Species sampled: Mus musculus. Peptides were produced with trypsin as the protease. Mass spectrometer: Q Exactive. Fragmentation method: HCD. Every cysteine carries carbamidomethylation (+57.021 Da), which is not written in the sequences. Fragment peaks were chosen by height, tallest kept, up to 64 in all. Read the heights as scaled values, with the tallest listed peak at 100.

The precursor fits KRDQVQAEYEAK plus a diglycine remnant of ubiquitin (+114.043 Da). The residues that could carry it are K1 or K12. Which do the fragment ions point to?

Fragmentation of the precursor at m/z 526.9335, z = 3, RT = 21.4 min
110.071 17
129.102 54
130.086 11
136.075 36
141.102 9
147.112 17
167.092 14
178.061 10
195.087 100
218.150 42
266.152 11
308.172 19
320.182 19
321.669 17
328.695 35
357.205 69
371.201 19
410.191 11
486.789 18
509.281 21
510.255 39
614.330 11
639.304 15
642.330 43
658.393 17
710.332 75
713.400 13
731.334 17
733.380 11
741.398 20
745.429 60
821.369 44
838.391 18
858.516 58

y2 at 218.150, b4 at 642.330 and y6 at 710.332 will fit K1 but will not fit K12. Assigned site K1: K(gg)RDQVQAEYEAK.

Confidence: confident, 99%
Peaks accounted for:
710.332 → y6
129.102 → y1-H2O
821.369 → y7-NH3
642.330 → b4
218.150 → y2
510.255 → y4
136.075 → imm Y
741.398 → b5
371.201 → b5²⁺
838.391 → y7
147.112 → y1
321.669 → b4²⁺
639.304 → y5
713.400 → a5
130.086 → y1-NH3
614.330 → a4